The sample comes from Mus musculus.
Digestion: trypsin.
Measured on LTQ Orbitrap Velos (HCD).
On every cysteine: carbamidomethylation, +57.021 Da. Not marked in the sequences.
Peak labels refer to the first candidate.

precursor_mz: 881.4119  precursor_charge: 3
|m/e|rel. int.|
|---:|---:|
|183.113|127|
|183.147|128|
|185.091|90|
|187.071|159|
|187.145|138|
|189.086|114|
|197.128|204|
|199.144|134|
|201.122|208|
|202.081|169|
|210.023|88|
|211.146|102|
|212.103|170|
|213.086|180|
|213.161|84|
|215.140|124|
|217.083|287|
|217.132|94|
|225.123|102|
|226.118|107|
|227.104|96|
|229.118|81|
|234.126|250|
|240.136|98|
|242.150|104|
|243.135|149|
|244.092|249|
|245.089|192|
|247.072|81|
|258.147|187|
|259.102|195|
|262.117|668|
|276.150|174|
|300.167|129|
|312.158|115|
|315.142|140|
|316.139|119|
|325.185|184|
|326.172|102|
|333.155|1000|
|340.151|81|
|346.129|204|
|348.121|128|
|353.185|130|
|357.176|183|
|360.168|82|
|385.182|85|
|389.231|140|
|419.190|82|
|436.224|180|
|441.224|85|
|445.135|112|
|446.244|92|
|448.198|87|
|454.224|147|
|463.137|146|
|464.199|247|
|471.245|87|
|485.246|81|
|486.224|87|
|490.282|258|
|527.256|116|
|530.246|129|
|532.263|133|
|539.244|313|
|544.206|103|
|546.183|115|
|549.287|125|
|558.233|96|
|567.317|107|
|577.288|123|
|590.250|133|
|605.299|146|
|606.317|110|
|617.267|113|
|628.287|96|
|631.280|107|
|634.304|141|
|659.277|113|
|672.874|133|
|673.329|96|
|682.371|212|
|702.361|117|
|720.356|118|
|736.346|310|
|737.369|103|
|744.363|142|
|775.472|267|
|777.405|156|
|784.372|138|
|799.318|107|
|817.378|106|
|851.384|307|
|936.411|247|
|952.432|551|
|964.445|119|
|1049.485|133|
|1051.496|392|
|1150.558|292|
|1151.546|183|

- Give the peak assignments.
  y4	490.282
y6	736.346
y7	851.384
y8	952.432
y9	1051.496
y10	1150.558
b2	262.117
b3	333.155
b4	464.199
b5	577.288
b6	634.304
b9	964.445
y2-H2O	258.147
y6-NH3²⁺	360.168
b2-NH3	245.089
b3-H2O	315.142
b6-NH3	617.267
a2	234.126
a5	549.287
internal GEG	244.092
internal TDM	348.121

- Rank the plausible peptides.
  NFAMIGLGCGEGGEVVVTDMDTIEK
Certainty: confident

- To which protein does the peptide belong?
  Ubiquitin-like modifier-activating enzyme 1 (Uba1, Q02053), residues 486 to 510.

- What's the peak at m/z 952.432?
  The ion observed at m/z 952.432 is y8. It represents the last 8 residues (TDMDTIEK), charge 1+.

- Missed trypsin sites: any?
  The peptide contains none.